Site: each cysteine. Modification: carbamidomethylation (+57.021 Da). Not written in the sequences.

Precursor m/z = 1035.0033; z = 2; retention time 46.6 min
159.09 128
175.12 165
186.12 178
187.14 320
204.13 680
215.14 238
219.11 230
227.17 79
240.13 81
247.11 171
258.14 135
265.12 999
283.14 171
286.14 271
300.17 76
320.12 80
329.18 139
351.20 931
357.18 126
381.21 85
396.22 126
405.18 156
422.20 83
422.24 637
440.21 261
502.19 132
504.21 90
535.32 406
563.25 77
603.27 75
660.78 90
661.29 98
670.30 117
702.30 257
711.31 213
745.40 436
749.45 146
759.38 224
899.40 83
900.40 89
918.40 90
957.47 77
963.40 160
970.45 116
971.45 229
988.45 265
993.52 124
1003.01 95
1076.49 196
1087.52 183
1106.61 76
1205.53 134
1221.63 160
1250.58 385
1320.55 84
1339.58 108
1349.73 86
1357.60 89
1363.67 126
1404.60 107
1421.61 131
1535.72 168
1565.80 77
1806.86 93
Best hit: N(+0.98)GIAM(+15.99)SEKDIEDTILAFGK
Confidence: probable
Cleavages seen: 14 of 18; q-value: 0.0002; Taxon: Flavobacterium johnsoniae; Neutral mass: 2067.992 Da
Interpreted peaks: 186.12 is y2-H2O, 187.14 is int. TI-CO, 204.13 is y2, 215.14 is int. TI, 219.11 is int. AF, 227.17 is int. IL, 258.14 is a3, 286.14 is b3, 329.18 is a4, 351.20 is y3, 357.18 is b4, 422.24 is y4, 440.21 is b5-CH4SO, 504.21 is b5, 535.32 is y5, 603.27 is b11²⁺, 660.78 is b12²⁺, 661.29 is b12²⁺ 13C, 702.30 is b13-H2O²⁺, 711.31 is b13²⁺, 749.45 is y7, 899.40 is b9-CH4SO, 963.40 is b9, 993.52 is y9, 1003.01 is prec-CH4SO²⁺, 1076.49 is b10, 1106.61 is y10, 1205.53 is b11, 1221.63 is y11, 1320.55 is b12, 1349.73 is y12, 1357.60 is b13-CH4SO, 1421.61 is b13, 1565.80 is y14

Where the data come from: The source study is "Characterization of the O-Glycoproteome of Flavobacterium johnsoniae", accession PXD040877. Taxon: Flavobacterium johnsoniae UW101. The sample: strain: UW101; material: soluble fraction; extract: SDS-PAGE gel bands, trypsin digest. Proteolysis: trypsin. The mass spectrometer was Orbitrap Fusion Lumos.